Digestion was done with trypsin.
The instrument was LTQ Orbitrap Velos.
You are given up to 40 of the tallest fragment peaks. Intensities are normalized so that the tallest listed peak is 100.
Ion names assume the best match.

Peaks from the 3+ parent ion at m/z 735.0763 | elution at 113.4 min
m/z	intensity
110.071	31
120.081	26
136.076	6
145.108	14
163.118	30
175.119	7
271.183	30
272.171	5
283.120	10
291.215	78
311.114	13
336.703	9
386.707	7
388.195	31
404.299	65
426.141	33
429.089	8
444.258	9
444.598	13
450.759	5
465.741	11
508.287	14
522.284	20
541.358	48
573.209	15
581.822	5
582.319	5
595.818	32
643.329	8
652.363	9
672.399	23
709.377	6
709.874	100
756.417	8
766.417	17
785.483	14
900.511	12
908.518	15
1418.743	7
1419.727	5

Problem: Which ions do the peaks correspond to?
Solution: 291.215: y1; 404.299: y2; 541.358: y3; 271.183: y3 2+; 672.399: y4; 336.703: y4 2+; 785.483: y5; 900.511: y6; 450.759: y6 2+; 908.518: y14 2+; 388.195: b3; 386.707: b6 2+; 465.741: b8 2+; 522.284: b9 2+; 595.818: b10 2+; 652.363: b11 2+; 1418.743: b12; 709.874: b12 2+; 766.417: b13 2+; 110.071: H immonium; 120.081: F immonium; 145.108: whole tag; 1419.727: b12 iso1

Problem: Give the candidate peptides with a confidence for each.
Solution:
  [iTRAQ4plex]-AGDLRDTGIFLDLMHLK[iTRAQ4plex] (99%)

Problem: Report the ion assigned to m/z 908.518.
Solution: m/z 908.518, ion y14 2+, the last 14 residues (LRDTGIFLDLMHLK), charge 2+.